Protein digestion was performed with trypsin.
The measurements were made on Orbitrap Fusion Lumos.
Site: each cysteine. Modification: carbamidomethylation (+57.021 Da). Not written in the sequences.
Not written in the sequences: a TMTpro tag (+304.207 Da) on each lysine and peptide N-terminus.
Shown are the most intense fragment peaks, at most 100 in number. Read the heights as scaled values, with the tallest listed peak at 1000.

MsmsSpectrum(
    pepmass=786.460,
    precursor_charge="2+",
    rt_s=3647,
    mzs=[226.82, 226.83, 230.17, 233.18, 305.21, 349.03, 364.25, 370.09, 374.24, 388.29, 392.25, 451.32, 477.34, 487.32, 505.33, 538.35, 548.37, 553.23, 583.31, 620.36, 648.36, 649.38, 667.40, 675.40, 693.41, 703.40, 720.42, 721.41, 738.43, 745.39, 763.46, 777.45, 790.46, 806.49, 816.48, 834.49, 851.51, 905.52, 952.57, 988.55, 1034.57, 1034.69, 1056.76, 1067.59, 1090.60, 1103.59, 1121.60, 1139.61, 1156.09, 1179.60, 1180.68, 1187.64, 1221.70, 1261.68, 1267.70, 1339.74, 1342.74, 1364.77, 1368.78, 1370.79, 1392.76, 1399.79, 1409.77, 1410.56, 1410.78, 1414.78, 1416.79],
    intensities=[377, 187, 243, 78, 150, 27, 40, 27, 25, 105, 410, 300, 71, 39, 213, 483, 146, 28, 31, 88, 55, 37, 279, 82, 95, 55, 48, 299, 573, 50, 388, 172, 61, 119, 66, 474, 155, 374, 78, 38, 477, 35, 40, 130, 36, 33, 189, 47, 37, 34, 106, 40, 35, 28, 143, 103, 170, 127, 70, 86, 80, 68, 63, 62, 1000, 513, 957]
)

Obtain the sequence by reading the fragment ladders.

The precursor, m/z 786.460 with charge state 2+, has neutral mass 1570.905 Da.

From a start of water plus a proton (19.018), the y ions read from the C-terminal end:
y1 451.32: +432.30 = K(+304.21)
y2 538.35: +87.03 = S
y3 667.40: +129.05 = E
y4 738.43: +71.03 = A
y5 851.51: +113.08 = L/I
y6 952.57: +101.06 = T
y7 1067.59: +115.02 = perhaps D
y8 1180.68: +113.09 = L/I
Gap from the last y ion to MH+: 391.23 = S with the terminal +304.21

The b ions, taken from the N-terminus, build up from a proton (1.007):
b1 392.25: +391.24 = S with the terminal +304.21
b2 505.33: +113.08 = L/I
b3 620.36: +115.03 = perhaps D
b4 721.41: +101.05 = T
b5 834.49: +113.08 = L/I
b6 905.52: +71.03 = A
b7 1034.57: +129.05 = E
b8 1121.60: +87.03 = S
Whole peptide (MH+, less water) minus the last b ion: 432.30 = K(+304.21)

That gives SL[gap 115.03]TLAESK; these steps do not settle the rest. Leu and Ile weigh the same, so both are written L.

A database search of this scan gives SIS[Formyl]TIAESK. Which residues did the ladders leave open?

The gap of 115.03 is S[Formyl], calculated 115.027.
Whole peptide: calculated 1570.906 Da, measured 1570.905.

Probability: 0.90
Marked peaks:
mz,ion
451.32,y1
538.35,y2
667.40,y3
738.43,y4
851.51,y5
952.57,y6
1067.59,y7
1180.68,y8
392.25,b1
505.33,b2
620.36,b3
721.41,b4
834.49,b5
905.52,b6
1034.57,b7
1121.60,b8
649.38,y3-H2O
720.42,y4-H2O
487.32,b2-H2O
703.40,b4-H2O
816.48,b5-H2O
1103.59,b8-H2O
364.25,a1
477.34,a2
693.41,a4
806.49,a5
777.45,parent-H2O++
305.21,tag ion